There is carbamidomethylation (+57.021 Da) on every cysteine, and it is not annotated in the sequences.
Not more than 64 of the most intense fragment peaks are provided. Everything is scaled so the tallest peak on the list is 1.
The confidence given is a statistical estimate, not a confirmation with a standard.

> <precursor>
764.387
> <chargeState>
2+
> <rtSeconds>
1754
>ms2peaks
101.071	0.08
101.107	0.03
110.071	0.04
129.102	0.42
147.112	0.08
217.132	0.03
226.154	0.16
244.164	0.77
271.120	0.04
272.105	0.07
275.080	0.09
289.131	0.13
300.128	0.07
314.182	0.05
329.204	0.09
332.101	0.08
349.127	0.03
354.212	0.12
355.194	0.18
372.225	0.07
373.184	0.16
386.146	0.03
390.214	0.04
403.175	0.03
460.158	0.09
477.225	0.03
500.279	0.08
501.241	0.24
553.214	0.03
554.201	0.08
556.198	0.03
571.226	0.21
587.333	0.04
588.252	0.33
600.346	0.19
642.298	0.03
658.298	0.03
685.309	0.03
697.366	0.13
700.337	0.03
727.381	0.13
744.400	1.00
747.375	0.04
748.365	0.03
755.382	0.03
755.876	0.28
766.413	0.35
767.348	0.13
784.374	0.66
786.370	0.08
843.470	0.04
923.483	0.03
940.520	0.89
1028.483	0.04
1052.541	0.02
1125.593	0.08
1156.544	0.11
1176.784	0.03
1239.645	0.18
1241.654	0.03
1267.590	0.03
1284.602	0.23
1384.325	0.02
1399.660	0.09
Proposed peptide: KCNGQPVPFQQPK
Match probability: 99%
Modified residues: only the fixed ones | Formula: C67H106N20O19S | Monoisotopic mass: 1526.7664 Da | Backbone bonds with an ion: 10 of 12 | Measured neutral mass: 1526.759 Da
Peak labels: 101.071 -> immonium Q, 101.107 -> a1, 129.102 -> y1-H2O, 147.112 -> y1, 226.154 -> y2-H2O, 244.164 -> y2, 271.120 -> b2-H2O, 272.105 -> b2-NH3, 275.080 -> int(CN), 289.131 -> b2, 300.128 -> int(NGQ), 332.101 -> int(CNG), 354.212 -> y3-H2O, 355.194 -> y3-NH3, 372.225 -> y3, 373.184 -> int(PFQ), 386.146 -> b3-NH3, 403.175 -> b3, 460.158 -> int(CNGQ), 500.279 -> y4, 501.241 -> int(PFQQ), 571.226 -> b5-NH3, 588.252 -> b5, 685.309 -> b6, 697.366 -> int(PVPFQQ), 700.337 -> y12++, 727.381 -> y6-NH3, 744.400 -> y6, 755.382 -> parent-H2O++, 755.876 -> parent-NH3++, 767.348 -> b7-NH3, 784.374 -> b7, 843.470 -> y7, 923.483 -> y8-NH3, 940.520 -> y8, 1028.483 -> b9, 1125.593 -> y10, 1156.544 -> b10, 1239.645 -> y11, 1267.590 -> b11-NH3, 1284.602 -> b11, 1399.660 -> y12

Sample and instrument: Organism: Homo sapiens. The sample: extract: whole proteome; method: triplex SILAC (light/medium/heavy), basic reversed-phase fractionation, Q Exactive; silac mix: light lenalidomide 1 uM, medium lenalidomide 10 uM, heavy DMSO; fraction: 22. Peptides were produced with trypsin as the protease. The method of fragmentation was HCD.